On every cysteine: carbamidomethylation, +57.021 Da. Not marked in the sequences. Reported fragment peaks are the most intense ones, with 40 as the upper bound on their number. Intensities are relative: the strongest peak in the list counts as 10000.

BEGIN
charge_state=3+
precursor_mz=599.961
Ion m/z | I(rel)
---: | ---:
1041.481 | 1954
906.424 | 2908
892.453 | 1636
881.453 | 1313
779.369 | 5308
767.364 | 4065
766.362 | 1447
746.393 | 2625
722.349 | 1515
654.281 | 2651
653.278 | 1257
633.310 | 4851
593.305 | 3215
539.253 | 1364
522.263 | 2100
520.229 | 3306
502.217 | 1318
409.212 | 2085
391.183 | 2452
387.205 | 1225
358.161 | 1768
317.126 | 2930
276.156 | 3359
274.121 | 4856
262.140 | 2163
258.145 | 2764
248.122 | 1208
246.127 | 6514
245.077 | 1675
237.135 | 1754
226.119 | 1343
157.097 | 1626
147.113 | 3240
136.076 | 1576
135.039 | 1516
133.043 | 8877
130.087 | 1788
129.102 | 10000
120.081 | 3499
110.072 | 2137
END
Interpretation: VHGDLAEGLCIIEDEK - 99%
Modified residues: only the fixed ones
Formula: C76H124N20O28S
Cleavages seen: 12 of 15
Residues whose order the peaks leave open: V1-H2, G3-L5
Annotated peaks:
110.072	Imm-H
129.102	y1-H2O
130.087	y1-NH3
133.043	Imm-C(cam)
147.113	y1
237.135	b2
245.077	int(ED)
246.127	int(LC-CO)
258.145	y2-H2O
274.121	int(LC)
276.156	y2
358.161	int(IED)
387.205	int(LCI)
391.183	y3
502.217	y4-H2O
520.229	y4
522.263	b5
593.305	b6
633.310	y5
722.349	b7
746.393	y6
779.369	b8
892.453	b9
906.424	y7

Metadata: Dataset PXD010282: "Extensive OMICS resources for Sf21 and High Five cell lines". Species in the dataset: Spodoptera frugiperda and Trichoplusia ni. Sample conditions: strain: Sf21; material: cells; extract: tryptic peptides, high pH reversed-phase prefractionated; method: MaxQuant Andromeda peak list, HCD FTMS. Proteins were cut into peptides with trypsin. Note that fragments of known charge are reported as if singly charged.